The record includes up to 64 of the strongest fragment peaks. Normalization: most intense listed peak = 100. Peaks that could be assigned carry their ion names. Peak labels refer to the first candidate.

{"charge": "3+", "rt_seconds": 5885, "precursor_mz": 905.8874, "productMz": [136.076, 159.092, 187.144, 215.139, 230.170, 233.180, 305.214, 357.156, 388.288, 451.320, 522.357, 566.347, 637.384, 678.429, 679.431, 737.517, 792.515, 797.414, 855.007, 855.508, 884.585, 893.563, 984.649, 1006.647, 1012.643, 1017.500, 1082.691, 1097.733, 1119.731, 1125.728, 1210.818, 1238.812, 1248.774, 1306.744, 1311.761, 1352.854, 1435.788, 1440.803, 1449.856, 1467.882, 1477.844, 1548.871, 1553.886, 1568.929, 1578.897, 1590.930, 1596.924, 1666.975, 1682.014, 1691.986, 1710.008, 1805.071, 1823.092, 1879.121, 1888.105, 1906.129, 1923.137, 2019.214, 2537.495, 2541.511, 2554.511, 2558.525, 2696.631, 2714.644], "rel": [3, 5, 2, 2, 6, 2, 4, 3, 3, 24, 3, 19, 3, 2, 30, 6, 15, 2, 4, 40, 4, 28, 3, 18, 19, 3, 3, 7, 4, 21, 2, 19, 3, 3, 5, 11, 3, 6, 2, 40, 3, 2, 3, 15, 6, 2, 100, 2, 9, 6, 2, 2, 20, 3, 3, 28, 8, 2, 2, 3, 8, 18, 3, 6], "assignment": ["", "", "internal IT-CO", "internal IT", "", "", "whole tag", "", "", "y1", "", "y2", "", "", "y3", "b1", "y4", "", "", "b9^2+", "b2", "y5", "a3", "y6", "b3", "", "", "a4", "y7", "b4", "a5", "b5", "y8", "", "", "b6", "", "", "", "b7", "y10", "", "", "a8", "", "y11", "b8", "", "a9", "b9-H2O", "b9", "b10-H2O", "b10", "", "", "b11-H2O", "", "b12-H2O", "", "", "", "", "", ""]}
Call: [+304.2071]-K[+304.2071]FQILNDEIITILDK[+304.2071], probability 99%
Mods: a TMTpro tag on the N-terminus, a TMTpro tag on K1 and a TMTpro tag on K15 | Calculated monoisotopic mass: 2714.6404 Da | Mass error: -0.0 ppm | Share of listed intensity explained: 80% | Bond coverage: 14 of 14 | Order not fixed by the main ion series: none

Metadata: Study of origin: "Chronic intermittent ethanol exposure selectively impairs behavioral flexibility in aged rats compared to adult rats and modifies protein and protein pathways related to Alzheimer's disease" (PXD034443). The specimen is from Rattus norvegicus. Conditions of this sample: material: hippocampus; time: young adult (8 weeks old at start); tmt mix: ethanol gavage and water gavage rats; fraction: 14. The digesting enzyme was trypsin. For these measurements the instrument was Q Exactive HF.